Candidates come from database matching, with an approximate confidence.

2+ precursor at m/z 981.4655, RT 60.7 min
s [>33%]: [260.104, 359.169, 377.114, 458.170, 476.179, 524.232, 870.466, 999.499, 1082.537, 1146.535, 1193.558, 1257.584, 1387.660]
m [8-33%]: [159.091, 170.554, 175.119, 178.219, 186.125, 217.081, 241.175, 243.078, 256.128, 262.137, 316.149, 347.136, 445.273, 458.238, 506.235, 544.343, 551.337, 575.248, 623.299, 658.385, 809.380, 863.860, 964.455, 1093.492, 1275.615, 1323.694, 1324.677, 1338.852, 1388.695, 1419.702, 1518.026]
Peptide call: VC[Carbamidomethyl]SEVLQM[Oxidation]EPDNVNALK - 99%
Modified residues: carbamidomethylation on C2 and oxidation on M8
Mass error: -3.5 ppm
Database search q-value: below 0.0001
Species: Homo sapiens
Peaks accounted for: b2 260.104, internal SEV 316.149, b3 347.136, internal C[Carbamidomethyl]SE 377.114, y4 445.273, b4-H2O 458.170, b4 476.179, y5 544.343, b5 575.248, y6 658.385, y8 870.466, y9 999.499, y10-CH4SO 1082.537, y10 1146.535, y11-NH3 1257.584, y12 1387.660

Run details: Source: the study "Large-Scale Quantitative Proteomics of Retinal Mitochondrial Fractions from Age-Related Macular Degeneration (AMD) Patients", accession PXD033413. Biological source: Homo sapiens. Sample conditions: material: retinal pigment epithelium, organelle-enriched fraction; clinical group: early AMD (Minnesota Grading System stage 2). Proteins were subjected to digestion with trypsin. Analysis was carried out on Orbitrap Fusion Lumos.